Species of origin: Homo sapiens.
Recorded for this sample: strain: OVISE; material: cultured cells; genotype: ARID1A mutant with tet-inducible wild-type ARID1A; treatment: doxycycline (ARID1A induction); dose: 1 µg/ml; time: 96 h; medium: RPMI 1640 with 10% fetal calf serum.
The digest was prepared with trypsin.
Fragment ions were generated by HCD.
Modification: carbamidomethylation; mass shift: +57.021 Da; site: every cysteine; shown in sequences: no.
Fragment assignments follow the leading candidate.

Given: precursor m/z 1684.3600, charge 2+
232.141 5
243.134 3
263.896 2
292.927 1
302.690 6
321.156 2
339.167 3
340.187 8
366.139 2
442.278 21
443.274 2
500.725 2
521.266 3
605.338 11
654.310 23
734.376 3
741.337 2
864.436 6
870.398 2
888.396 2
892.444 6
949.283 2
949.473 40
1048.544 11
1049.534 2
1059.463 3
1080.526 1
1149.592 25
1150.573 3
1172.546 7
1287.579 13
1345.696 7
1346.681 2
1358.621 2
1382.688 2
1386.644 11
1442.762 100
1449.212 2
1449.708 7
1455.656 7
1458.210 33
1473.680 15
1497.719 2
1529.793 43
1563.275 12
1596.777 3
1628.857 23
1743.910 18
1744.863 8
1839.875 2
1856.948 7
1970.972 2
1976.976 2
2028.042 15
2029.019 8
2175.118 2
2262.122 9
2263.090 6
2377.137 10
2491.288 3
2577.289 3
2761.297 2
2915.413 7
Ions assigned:
y2	232.141
b2	243.134
int. PGPS	339.167
b3	340.187
y4	442.278
y5	605.338
y6	734.376
y8	892.444
y9	949.473
y10	1048.544
y11	1149.592
y13	1345.696
y14	1442.762
y29-H2O²⁺	1449.212
y29-NH3²⁺	1449.708
y29²⁺	1458.210
y15	1529.793
y31²⁺	1563.275
y16	1628.857
y17	1743.910
y18	1856.948
y20	2028.042
y21	2175.118
y22	2262.122
y23	2377.137
y25	2577.289
y29	2915.413
Shortlist:
1. EIPLPGPSSLDSFGNLDVSPPVTVGGTEYPLGR, probability 0.99
Mods: none; Chemical formula: C151H235N37O50; Calculated mass: 3366.6984 Da; Precursor error: +2.1 ppm; Bond coverage: 22 of 32; Species: Homo sapiens; Order not shown by the fragments: E1-I2, P5-S8, S9-L10, G14-N15, P21-V22, G26-T27, P30-L31, G32-R33